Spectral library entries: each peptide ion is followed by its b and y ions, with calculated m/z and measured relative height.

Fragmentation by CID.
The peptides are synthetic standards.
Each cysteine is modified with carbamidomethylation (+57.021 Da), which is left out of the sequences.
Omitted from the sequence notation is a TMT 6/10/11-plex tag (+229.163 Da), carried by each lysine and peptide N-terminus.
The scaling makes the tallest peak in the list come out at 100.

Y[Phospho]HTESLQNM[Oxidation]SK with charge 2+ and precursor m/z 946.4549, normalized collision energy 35
376.276 : 28 (y(1));
463.308 : 39 (y(2));
464.194 : 4 (b(5)++);
473.200 : 50 (b(1));
584.766 : 3 (b(7)++);
591.305 : 1 (y(8)++);
610.343 : 56 (y(3));
641.787 : 4 (b(8)++);
710.359 : 8 (y(10)++);
711.306 : 7 (b(3));
715.305 : 1 (b(9)++);
724.386 : 49 (y(4));
758.821 : 4 (b(10)++);
840.349 : 100 (b(4));
852.445 : 45 (y(5));
927.381 : 7 (b(5));
965.529 : 21 (y(6));
1040.465 : 15 (b(6));
1052.561 : 89 (y(7));
1168.524 : 71 (b(7));
1181.603 : 29 (y(8));
1282.567 : 67 (b(8));
1419.710 : 28 (y(10));
1429.602 : 15 (b(9));
1516.634 : 4 (b(10))

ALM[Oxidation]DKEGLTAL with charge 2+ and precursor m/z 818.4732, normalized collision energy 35
301.207 : 7 (b(1));
414.291 : 10 (b(2));
517.309 : 3 (b(5)++);
561.327 : 3 (b(3));
581.831 : 23 (b(6)++);
610.341 : 11 (b(7)++);
611.831 : 1 (y(9)++);
666.883 : 42 (b(8)++);
676.354 : 53 (b(4));
717.407 : 55 (b(9)++);
752.926 : 100 (b(10)++);
960.593 : 67 (y(7));
1033.612 : 2 (b(5));
1075.620 : 7 (y(8));
1162.654 : 2 (b(6));
1222.655 : 4 (y(9));
1332.760 : 1 (b(8));
1335.739 : 5 (y(10))

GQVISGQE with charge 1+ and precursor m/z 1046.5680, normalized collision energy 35
415.250 : 45 (b(2));
514.319 : 86 (b(3));
533.257 : 1 (y(5));
627.403 : 100 (b(4));
632.325 : 1 (y(6));
714.435 : 58 (b(5));
760.384 : 2 (y(7));
771.456 : 35 (b(6));
899.515 : 100 (b(7))

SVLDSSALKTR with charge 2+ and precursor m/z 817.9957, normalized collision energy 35
276.167 : 2 (y(2));
317.202 : 12 (b(1));
416.271 : 16 (b(2));
496.309 : 33 (y(7)++);
529.355 : 13 (b(3));
553.822 : 3 (y(8)++);
610.364 : 2 (y(9)++);
633.424 : 5 (y(3));
644.382 : 100 (b(4));
659.898 : 3 (y(10)++);
680.416 : 8 (b(9)++);
730.940 : 11 (b(10)++);
731.414 : 15 (b(5));
746.509 : 6 (y(4));
889.483 : 4 (b(7));
904.578 : 7 (y(6));
991.610 : 100 (y(7));
1002.567 : 4 (b(8));
1106.637 : 16 (y(8));
1219.721 : 16 (y(9));
1318.789 : 8 (y(10));
1359.825 : 3 (b(9));
1460.872 : 8 (b(10))

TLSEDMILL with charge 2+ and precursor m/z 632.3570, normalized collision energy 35
245.186 : 26 (y(2));
531.334 : 4 (b(3));
906.444 : 22 (b(6));
1019.528 : 100 (b(7))

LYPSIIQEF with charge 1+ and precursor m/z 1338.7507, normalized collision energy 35
506.318 : 43 (b(2));
603.370 : 2 (b(3));
690.402 : 24 (b(4));
803.486 : 68 (b(5));
833.440 : 24 (y(7));
916.570 : 73 (b(6));
996.504 : 35 (y(8));
1044.629 : 54 (b(7));
1173.672 : 100 (b(8))